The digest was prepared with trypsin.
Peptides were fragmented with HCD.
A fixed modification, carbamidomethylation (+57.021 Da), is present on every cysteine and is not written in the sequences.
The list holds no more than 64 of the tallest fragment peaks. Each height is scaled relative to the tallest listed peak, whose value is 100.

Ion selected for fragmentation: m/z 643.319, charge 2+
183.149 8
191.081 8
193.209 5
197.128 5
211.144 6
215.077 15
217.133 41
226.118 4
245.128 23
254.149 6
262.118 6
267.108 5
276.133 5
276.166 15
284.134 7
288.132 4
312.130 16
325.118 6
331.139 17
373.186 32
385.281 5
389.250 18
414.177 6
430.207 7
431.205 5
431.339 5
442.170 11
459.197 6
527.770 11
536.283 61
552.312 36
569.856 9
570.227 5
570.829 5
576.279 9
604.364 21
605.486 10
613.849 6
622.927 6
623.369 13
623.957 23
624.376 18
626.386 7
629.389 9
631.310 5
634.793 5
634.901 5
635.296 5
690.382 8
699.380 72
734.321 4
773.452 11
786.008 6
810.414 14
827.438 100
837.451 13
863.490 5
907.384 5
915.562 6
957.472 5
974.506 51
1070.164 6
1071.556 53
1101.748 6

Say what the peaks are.
b2 at 215.077; internal PF-CO at 217.133; internal PF at 245.128; internal FQ at 276.133; y2 at 276.166; a3 at 284.134; b3 at 312.130; internal PFQ at 373.186; y3 at 389.250; a4 at 431.205; b4-NH3 at 442.170; b4 at 459.197; y8-NH3++ at 527.770; y8++ at 536.283; y4 at 552.312; b5-NH3 at 570.227; y5 at 699.380; b6 at 734.321; y6-NH3 at 810.414; y6 at 827.438; y7-NH3 at 957.472; y7 at 974.506; y8 at 1071.556

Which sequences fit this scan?
(+43.01)-GNPFQFYLTR, very strong

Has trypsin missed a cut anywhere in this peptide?
No missed sites.

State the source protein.
Tyrosyl-DNA phosphodiesterase 1 (TDP1, Q9NUW8), residues 161 to 170.

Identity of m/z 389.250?
Peak at m/z 389.250, assigned y3: the last 3 residues (LTR), charge 1+.

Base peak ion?
m/z 827.438: y6, the last 6 residues (QFYLTR), charge 1+.